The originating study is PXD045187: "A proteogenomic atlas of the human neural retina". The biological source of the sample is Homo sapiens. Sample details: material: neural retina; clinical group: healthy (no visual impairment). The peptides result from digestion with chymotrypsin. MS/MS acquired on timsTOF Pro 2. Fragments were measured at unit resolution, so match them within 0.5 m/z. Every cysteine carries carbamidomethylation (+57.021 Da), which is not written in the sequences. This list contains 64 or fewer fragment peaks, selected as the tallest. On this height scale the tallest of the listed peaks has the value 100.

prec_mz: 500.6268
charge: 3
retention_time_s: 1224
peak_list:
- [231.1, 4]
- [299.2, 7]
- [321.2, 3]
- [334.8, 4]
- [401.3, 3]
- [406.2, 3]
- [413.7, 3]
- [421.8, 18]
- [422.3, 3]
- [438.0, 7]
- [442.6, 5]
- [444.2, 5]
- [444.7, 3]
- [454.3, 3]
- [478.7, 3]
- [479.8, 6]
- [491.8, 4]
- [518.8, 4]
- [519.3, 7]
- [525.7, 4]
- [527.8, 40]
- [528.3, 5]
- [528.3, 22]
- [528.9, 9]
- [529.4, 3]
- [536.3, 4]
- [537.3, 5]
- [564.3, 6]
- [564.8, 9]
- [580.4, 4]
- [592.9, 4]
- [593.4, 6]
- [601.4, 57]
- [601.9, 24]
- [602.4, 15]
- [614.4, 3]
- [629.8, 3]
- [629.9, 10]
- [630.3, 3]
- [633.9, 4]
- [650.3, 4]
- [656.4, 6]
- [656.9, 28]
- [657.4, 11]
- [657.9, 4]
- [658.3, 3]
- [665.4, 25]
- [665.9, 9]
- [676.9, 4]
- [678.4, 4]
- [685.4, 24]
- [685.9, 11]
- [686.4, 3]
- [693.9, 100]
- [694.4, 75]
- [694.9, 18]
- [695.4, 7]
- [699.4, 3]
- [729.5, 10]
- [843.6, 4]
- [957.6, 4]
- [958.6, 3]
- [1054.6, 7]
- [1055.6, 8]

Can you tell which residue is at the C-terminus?
Residue: lysine (K).

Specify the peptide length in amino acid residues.
Number of residues: 13.

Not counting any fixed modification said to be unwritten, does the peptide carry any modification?
None to report.

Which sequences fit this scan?
LGQFPDIKNRIAK (very strong)

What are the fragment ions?
693.9 y12 2+
601.4 y5
527.8 y9 2+
665.4 y11 2+
421.8 y7 2+
729.5 y6
299.2 b3
1054.6 y9
957.6 y8